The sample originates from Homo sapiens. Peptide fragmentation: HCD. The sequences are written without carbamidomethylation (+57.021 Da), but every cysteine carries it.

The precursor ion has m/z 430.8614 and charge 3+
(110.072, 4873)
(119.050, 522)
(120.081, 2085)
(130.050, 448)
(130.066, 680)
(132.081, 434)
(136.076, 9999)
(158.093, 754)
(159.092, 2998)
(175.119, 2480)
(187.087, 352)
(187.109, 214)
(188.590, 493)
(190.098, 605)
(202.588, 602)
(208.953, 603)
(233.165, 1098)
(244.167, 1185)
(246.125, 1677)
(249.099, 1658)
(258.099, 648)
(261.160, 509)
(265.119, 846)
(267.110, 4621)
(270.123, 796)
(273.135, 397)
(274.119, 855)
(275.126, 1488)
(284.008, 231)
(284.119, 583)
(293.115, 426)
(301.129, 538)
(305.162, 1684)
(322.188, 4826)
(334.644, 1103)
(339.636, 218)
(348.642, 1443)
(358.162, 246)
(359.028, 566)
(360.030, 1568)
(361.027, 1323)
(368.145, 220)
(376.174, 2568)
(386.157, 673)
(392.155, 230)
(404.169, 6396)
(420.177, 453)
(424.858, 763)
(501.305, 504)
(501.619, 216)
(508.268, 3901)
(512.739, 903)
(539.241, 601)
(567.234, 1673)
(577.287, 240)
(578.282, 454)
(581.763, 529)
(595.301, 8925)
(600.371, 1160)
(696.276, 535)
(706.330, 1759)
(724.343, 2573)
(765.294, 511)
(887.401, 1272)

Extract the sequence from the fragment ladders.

Precursor neutral mass is 1289.562 Da (m/z 430.8614, charge state 3+).

Series: y; read from: C-terminus; start: water plus a proton (19.018):
y1 175.119: +156.101 = R
y2 322.188: +147.069 = F
y3 508.268: +186.080 = W
y4 595.301: +87.033 = S
y5 724.343: +129.042 = E
y6 887.401: +163.058 = Y
Intact peptide (MH+) less the final y ion: 403.17 = a gap that this step does not resolve

Starting from a proton (1.007), the b series reads from the N-terminus:
b1 130.050: +129.043 = possibly E
b2 267.110: +137.060 = H
b3 404.169: +137.059 = H
b4 567.234: +163.065 = Y
b5 696.276: +129.042 = E

From these steps alone: [129.043 Da]HHYESWFR.

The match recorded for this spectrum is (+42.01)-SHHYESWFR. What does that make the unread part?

- (+42.01)-S: calculated 129.043, observed 129.043
The whole peptide comes to 1289.558 Da, against 1289.562 measured.

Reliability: firm, 99%
Ions assigned:
| m/z | ion |
|---|---|
| 110.072 | H immonium |
| 120.081 | F immonium |
| 130.050 | b1 |
| 136.076 | Y immonium |
| 158.093 | y1-NH3 |
| 159.092 | W immonium |
| 175.119 | y1 |
| 202.588 | b3++ |
| 246.125 | y3-NH3++ |
| 249.099 | b2-H2O |
| 265.119 | internal YE-CO |
| 267.110 | b2 |
| 273.135 | internal HY-CO |
| 274.119 | internal SW |
| 275.126 | internal HH |
| 284.119 | b4++ |
| 293.115 | internal YE |
| 301.129 | internal HY |
| 305.162 | y2-NH3 |
| 322.188 | y2 |
| 339.636 | b5-H2O++ |
| 348.642 | b5++ |
| 376.174 | a3 |
| 386.157 | b3-H2O |
| 392.155 | b6++ |
| 404.169 | b3 |
| 424.858 | parent-H2O+++ |
| 508.268 | y3 |
| 512.739 | y7++ |
| 539.241 | a4 |
| 567.234 | b4 |
| 577.287 | y4-H2O |
| 595.301 | y4 |
| 696.276 | b5 |
| 706.330 | y5-H2O |
| 724.343 | y5 |
| 765.294 | b6-H2O |
| 887.401 | y6 |